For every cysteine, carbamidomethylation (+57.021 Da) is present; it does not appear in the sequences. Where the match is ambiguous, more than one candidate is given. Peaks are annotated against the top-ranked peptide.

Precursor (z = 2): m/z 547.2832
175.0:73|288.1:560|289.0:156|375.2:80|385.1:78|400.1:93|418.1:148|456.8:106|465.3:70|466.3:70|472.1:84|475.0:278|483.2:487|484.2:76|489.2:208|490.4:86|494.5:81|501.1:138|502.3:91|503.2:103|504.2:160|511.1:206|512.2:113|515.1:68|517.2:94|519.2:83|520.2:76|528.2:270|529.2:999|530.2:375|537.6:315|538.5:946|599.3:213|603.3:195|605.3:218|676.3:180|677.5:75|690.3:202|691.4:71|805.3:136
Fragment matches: 175.0 -> y(1); 288.1 -> y(2); 489.2 -> y(4); 603.3 -> b(5); 690.3 -> b(6); 385.1 -> y(3)-17; 472.1 -> b(4)-18 or y(4)-17; 537.6 -> prec-18(2+); 691.4 -> b(6) isotope
Call: TECVLSNLR as its M+2 isotope
Reliability: fairly high, 95%
Also possible: none
Modifications: only the fixed ones
Monoisotopic mass: 1090.5441 Da
Protein match: Erythropoietin receptor (Epor, P14753)
Location: 202-210
Taxon: Mus musculus
Neutral mass: 1092.552 Da (M+2 peak)
Order taken from the database: T1-L5

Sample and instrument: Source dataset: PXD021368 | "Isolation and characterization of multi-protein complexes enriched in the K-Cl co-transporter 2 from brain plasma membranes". Organism(s): Mus musculus. Conditions of this sample: material: forebrain plasma membrane. The instrument in this experiment was LTQ Orbitrap Velos. Fragment masses are of low resolution, good to about 0.5 m/z.